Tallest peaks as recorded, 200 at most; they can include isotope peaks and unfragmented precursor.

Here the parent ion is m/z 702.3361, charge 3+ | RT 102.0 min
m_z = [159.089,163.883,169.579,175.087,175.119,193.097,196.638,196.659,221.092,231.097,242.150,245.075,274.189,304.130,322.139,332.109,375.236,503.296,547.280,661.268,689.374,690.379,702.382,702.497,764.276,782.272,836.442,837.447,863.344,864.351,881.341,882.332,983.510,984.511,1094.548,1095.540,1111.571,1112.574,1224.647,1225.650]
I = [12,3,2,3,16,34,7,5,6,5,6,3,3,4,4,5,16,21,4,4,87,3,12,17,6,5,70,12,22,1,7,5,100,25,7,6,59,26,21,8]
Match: GYTESDEVIQFFWQTVR (high, 99%)
PTMs: none
Calculated monoisotopic mass: 2103.9902 Da
Intensity explained: 87%
Cleavages seen: 11 of 16
Protein: E3 ubiquitin-protein ligase (SMACR_06117, A0A8S8ZZX6)
Measured neutral mass: 2103.986 Da
Stretches of unproven order: G1-Y2, E4-V8
Peaks accounted for: y1 at 175.119 | a2 at 193.097 | b2 at 221.092 | internal TE at 231.097 | internal IQ at 242.150 | internal DE at 245.075 | y2 at 274.189 | b3-H2O at 304.130 | b3 at 322.139 | internal ESD at 332.109 | y3 at 375.236 | y4 at 503.296 | y8-H2O++ at 547.280 | y5 at 689.374 | y5 M+1 at 690.379 | b7-H2O at 764.276 | y6 at 836.442 | y6 M+1 at 837.447 | b8-H2O at 863.344 | b8-H2O M+1 at 864.351 | y7 at 983.510 | y7 M+1 at 984.511 | y8-NH3 at 1094.548 | y8 at 1111.571 | y8 M+1 at 1112.574 | y9 at 1224.647 | y9 M+1 at 1225.650

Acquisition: Sample: Sordaria macrospora. Sample details: strain: R19027 (wild type); genotype: wild type; genome: PRJNA391581; material: mycelium; time: 7 days; medium: BMM liquid medium; method: trypsin digestion, pH 8. Proteolytic enzyme: trypsin.